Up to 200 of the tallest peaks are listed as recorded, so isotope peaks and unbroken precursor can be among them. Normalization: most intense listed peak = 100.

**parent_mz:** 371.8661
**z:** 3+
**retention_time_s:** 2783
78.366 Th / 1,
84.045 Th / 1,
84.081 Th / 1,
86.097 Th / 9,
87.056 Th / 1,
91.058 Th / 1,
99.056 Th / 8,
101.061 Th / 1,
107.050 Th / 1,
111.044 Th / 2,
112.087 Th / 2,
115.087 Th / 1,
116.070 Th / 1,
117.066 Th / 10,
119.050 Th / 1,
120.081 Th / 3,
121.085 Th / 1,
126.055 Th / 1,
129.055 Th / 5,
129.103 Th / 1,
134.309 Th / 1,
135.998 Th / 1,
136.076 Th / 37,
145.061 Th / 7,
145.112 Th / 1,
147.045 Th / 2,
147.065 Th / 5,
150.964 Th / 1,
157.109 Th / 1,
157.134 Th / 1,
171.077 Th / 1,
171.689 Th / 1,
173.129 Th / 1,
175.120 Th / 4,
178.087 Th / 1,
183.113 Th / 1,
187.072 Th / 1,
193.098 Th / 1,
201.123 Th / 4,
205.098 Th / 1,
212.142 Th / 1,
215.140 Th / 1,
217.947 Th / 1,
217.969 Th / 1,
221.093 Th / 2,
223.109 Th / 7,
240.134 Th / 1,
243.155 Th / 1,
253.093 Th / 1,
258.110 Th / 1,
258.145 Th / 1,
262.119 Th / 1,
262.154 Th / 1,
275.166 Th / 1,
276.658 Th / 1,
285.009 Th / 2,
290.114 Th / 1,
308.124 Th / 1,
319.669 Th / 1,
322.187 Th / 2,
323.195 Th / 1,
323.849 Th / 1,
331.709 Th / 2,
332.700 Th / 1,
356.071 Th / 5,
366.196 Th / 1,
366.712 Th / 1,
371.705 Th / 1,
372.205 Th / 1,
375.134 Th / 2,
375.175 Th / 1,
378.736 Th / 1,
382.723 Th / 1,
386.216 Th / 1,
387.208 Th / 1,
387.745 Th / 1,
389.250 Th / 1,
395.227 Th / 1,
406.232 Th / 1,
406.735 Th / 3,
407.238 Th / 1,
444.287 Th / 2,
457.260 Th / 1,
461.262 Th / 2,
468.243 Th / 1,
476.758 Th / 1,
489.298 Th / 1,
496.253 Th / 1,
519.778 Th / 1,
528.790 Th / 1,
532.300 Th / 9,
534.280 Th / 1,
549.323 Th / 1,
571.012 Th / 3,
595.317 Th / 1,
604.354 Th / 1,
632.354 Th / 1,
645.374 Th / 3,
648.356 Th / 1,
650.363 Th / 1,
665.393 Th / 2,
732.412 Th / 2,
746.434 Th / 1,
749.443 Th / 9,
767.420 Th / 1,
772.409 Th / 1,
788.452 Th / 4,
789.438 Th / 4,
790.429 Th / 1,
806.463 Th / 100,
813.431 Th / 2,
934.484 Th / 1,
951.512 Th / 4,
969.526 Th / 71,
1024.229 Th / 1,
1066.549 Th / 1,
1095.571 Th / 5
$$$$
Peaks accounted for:
y1 +R 175.120
y2 +F 322.187
y4 +AR 549.323
y4(2+) 275.166
y5(2+) +L 331.709
y6 +S 749.443
y7 +G 806.463
y8 +Y 969.526
y8(3+) 323.849
b2 +GS 145.061
b3 +Y 308.124
y1-18 157.109
y3-17 461.262
y4-17 532.300
y5-17(2+) 323.195
y6-17 732.412
y6-17(2+) 366.712
y7-18 788.452
y7-17 789.438
y8-18 951.512
y8-17(2+) 476.758
y9-18(2+) 519.778
b3-18 290.114
a2 117.066
internal SL-28 173.129
internal SL-18 183.113
internal YG-28 193.098
internal SL 201.123
internal YG 221.093
internal GSL-18 240.134
internal GSL 258.145
immonium L/I 86.097
immonium R-17 112.087
immonium F 120.081
immonium Y 136.076
immonium F+i 121.085
Peptide matches:
1. GSYGSLARFR: 99%
Formula: C49H76N16O14
Precursor error: +3.4 ppm
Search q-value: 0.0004

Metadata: Organism(s): Homo sapiens. Sample conditions: extract: MHC class I immunoprecipitated peptides. Prep note: protease digestion skipped. Instrument = orbitrap.